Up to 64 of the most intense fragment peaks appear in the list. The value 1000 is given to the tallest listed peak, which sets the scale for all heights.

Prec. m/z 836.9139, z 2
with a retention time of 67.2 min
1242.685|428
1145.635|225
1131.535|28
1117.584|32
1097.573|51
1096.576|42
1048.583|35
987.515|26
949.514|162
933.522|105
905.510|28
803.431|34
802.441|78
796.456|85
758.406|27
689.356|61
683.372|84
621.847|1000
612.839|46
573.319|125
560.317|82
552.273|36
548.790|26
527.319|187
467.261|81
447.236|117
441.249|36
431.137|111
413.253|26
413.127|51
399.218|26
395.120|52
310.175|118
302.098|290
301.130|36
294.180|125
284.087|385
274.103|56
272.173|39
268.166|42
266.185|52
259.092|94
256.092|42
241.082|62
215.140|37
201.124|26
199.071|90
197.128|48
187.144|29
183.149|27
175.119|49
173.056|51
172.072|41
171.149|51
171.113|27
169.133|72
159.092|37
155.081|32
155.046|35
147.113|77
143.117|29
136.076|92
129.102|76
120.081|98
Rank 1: (+27.99)-GSEEPPVFLEIHYK
How sure: likely, 75%
Also possible: GS(+27.99)EEPPVFLEIHYK - unlikely, 10%
Same sequence; the site is what is uncertain.
Source protein: Cytosol aminopeptidase (LAP3, P00727)
Location: 254-267
Protein's organism: Bos taurus
Measured neutral mass: 1671.813 Da
Marked peaks (best match):
120.081: imm(F)
129.102: y1-H2O
136.076: imm(Y)
147.113: y1
155.046: b2-H2O
169.133: PV-CO internal
173.056: b2
197.128: PV internal
241.082: EE-H2O internal
259.092: EE internal
274.103: a3
284.087: b3-H2O
294.180: PPV internal
301.130: HY internal
302.098: b3
310.175: y2
413.127: b4-H2O
431.137: b4
441.249: PPVF internal
447.236: y3
560.317: y4
573.319: y9++
612.839: y10-H2O++
621.847: y10++
683.372: PPVFLE internal
689.356: y5
802.441: y6
949.514: y7
1048.583: y8
1145.635: y9
1242.685: y10

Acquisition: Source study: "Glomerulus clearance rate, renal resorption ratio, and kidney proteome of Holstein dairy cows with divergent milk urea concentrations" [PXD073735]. Derived from Bos taurus. Sample conditions: strain: German Holstein; material: kidney cortex and medulla; medium: total mixed ration, 15% crude protein. The digesting enzyme was trypsin. The instrument in this experiment was Q Exactive HF.